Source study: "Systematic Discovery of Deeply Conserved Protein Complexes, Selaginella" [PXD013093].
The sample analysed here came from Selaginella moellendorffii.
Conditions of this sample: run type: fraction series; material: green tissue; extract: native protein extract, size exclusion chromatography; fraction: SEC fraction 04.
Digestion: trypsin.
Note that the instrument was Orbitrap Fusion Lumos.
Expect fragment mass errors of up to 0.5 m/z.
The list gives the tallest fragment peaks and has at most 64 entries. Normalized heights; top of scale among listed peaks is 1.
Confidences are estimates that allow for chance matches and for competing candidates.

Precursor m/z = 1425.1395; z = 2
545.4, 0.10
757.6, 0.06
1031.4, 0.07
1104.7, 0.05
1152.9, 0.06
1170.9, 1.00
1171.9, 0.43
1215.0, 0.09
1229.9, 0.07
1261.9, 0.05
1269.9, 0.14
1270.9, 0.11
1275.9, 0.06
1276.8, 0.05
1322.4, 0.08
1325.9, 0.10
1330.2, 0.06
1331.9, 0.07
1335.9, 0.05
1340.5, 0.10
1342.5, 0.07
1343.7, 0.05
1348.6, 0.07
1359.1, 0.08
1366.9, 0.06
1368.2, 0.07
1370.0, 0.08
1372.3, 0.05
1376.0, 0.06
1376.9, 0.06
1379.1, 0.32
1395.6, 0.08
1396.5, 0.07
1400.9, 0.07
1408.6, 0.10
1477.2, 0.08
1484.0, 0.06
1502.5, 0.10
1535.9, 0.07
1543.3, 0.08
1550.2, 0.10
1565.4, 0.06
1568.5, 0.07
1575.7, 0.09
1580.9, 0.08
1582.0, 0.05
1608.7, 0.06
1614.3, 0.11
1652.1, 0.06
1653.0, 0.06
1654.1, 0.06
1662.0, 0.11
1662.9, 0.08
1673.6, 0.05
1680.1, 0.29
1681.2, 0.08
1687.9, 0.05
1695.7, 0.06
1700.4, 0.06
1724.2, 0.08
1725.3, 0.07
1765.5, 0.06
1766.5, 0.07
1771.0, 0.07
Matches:
#1 WGDAEDDDYGLEDVVPSTQIVGPDEK (90%)
PTMs: none | Chemical formula: C123H181N29O49 | Precursor error: +2.9 ppm | Backbone bonds with an ion: 6 of 25 | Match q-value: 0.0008 | Observed mass: 2848.264 Da | Residues the ladder does not order: W1-D7, D8-E12, D13-V14, P16-Q19, I20-V21, G22-K26
Peak assignments: 545.4 (y5), 757.6 (y7), 1031.4 (y19²⁺), 1152.9 (y11-H2O), 1170.9 (y11), 1171.9 (y11 isotope), 1269.9 (y12), 1270.9 (y12 isotope), 1484.0 (y14), 1580.9 (b14), 1582.0 (b14 isotope), 1662.0 (b15-H2O), 1662.9 (b15-H2O isotope), 1680.1 (b15), 1681.2 (b15 isotope)